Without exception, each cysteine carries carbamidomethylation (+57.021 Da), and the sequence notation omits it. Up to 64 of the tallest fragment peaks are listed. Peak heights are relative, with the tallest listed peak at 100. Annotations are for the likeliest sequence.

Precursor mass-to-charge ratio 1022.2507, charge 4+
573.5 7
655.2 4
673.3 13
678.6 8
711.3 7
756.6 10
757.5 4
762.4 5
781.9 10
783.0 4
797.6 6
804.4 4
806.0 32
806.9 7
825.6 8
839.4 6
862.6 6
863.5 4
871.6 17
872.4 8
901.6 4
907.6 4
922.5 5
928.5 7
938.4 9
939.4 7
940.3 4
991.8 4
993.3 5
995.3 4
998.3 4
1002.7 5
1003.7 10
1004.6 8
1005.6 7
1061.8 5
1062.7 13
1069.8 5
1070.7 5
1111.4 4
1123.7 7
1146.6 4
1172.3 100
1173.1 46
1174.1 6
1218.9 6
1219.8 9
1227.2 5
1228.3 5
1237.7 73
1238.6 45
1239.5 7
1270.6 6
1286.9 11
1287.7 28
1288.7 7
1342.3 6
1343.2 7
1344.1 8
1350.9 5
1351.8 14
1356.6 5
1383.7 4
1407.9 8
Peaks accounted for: b7 (673.3); b14 (1270.6); b15 (1383.7); b16++ (756.6); b17++ (806.0); b18++ (871.6)
Candidates, best first:
* TGDVDGKPAAGGMLLQVMPAQNAQAEDFDHLAM(ox)LTDTIK 0.60
* something unlisted 0.40

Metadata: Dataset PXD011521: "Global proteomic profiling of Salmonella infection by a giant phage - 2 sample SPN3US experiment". Digestion of the proteins employed trypsin. MS/MS acquired on LTQ Orbitrap Velos. Fragment m/z values are accurate only to about 0.5.